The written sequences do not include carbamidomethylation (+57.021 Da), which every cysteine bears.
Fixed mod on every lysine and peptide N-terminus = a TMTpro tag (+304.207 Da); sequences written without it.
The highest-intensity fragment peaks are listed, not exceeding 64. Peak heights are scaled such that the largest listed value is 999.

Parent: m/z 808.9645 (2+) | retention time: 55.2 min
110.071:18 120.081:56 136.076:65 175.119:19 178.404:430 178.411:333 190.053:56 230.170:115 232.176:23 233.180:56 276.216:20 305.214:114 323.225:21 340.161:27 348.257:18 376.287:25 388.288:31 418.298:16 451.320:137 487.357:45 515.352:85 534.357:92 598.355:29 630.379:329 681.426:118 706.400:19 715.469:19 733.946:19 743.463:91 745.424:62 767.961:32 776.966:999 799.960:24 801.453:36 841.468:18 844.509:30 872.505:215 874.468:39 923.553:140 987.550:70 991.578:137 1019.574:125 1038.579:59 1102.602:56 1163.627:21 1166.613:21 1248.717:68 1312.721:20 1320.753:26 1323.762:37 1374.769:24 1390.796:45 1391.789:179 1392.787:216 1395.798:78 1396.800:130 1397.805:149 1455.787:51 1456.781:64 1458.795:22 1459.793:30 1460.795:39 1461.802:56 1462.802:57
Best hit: PLDIEFM[+15.9949]K (65%) or PLDLEFM[+15.9949]K (30%)
Observed mass: 1615.914 Da
Peaks accounted for for the leading candidate:
110.071 18 none
120.081 56 Imm-F
136.076 65 none
175.119 19 none
178.404 430 none
178.411 333 none
190.053 56 none
230.170 115 none
232.176 23 none
233.180 56 none
276.216 20 none
305.214 114 intact tag
323.225 21 none
340.161 27 none
348.257 18 none
376.287 25 none
388.288 31 none
418.298 16 none
451.320 137 y1
487.357 45 a2
515.352 85 b2
534.357 92 y2-64
598.355 29 y2
630.379 329 b3
681.426 118 y3-64
706.400 19 none
715.469 19 a4
733.946 19 none
743.463 91 b4
745.424 62 y3
767.961 32 none
776.966 999 prec-64^2
799.960 24 prec-18^2
801.453 36 none
841.468 18 none
844.509 30 a5
872.505 215 b5
874.468 39 y4
923.553 140 y5-64
987.550 70 y5
991.578 137 a6
1019.574 125 b6
1038.579 59 y6-64
1102.602 56 none
1163.627 21 none
1166.613 21 b7
1248.717 68 none
1312.721 20 none
1320.753 26 none
1323.762 37 none
1374.769 24 none
1390.796 45 none
1391.789 179 none
1392.787 216 none
1395.798 78 none
1396.800 130 none
1397.805 149 none
1455.787 51 none
1456.781 64 none
1458.795 22 none
1459.793 30 none
1460.795 39 none
1461.802 56 none
1462.802 57 none

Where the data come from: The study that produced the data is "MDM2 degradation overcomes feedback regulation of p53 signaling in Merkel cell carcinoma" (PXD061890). Source species: Homo sapiens. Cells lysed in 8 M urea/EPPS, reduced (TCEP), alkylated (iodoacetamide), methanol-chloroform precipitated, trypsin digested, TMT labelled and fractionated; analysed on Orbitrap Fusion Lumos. Proteolysis was carried out with trypsin. Fragmentation by HCD; spectra measured on Orbitrap Fusion Lumos.